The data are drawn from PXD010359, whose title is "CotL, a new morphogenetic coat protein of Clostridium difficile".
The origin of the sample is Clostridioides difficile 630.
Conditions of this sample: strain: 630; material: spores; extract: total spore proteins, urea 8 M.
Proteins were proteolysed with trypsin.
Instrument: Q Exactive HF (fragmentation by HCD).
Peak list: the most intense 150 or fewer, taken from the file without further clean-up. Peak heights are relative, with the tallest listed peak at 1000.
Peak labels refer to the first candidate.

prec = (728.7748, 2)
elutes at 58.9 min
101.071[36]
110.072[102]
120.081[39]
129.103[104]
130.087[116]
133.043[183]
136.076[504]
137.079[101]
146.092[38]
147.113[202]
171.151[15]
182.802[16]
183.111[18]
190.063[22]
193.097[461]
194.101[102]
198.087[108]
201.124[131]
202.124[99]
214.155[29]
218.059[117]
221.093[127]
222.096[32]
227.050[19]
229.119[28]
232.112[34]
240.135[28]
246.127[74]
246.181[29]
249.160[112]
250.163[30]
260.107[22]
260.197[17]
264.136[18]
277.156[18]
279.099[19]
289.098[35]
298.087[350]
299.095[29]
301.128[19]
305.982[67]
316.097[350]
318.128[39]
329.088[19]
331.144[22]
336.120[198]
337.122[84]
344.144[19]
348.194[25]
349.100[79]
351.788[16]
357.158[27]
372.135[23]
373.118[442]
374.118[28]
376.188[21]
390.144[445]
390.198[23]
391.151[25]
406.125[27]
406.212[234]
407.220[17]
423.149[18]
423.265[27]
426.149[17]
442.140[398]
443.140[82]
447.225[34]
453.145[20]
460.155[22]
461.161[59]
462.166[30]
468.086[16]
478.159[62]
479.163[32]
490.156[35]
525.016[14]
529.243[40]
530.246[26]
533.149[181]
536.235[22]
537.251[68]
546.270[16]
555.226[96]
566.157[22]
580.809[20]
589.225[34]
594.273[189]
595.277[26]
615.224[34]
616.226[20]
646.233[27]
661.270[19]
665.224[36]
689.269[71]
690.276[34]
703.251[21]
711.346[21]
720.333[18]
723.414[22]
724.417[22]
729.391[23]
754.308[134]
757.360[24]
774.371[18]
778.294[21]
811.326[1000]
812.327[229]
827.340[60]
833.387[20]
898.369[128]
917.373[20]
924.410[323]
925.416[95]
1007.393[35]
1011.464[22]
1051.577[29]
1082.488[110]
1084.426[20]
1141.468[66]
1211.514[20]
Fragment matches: 147.113 y_1+ +K; 246.181 y_2+ +V; 406.212 y_3+ +C[+57.0215]; 537.251 y_4+ +M; 594.273 y_5+ +G; 754.308 y_6+ +C[+57.0215]; 811.326 y_7+ +G; 924.410 y_8+ +I; 1141.468 y_10+ +GC[+57.0215]; 316.097 b_3+ +C[+39.9949]TA; 373.118 b_4+ +G; 533.149 b_5+ +C[+57.0215]; 646.233 b_6+ +I; 703.251 b_7+ +G; 129.103 y_1-H2O+; 130.087 y_1-NH3+; 227.050 b_2-H2O+; 298.087 b_3-H2O+; 190.063 int. GC[+57.0215]-CO; 218.059 int. GC[+57.0215]; 232.112 int. C[+57.0215]V-CO; 260.107 int. C[+57.0215]V; 289.098 int. AGC[+57.0215]; 331.144 int. GC[+57.0215]I; 349.100 int. C[+57.0215]GM; 390.144 int. TAGC[+57.0215]; 406.125 int. GC[+57.0215]GM; 133.043 imm(C(cam)); 374.118 b_4+ isotope; 391.151 int. TAGC[+57.0215] isotope; 595.277 y_5+ isotope; 812.327 y_7+ isotope; 925.416 y_8+ isotope
Candidate sequences:
1. C[+39.9949]TAGC[+57.0215]IGC[+57.0215]GMC[+57.0215]VK (confidence 75%)
2. anything else (confidence 25%)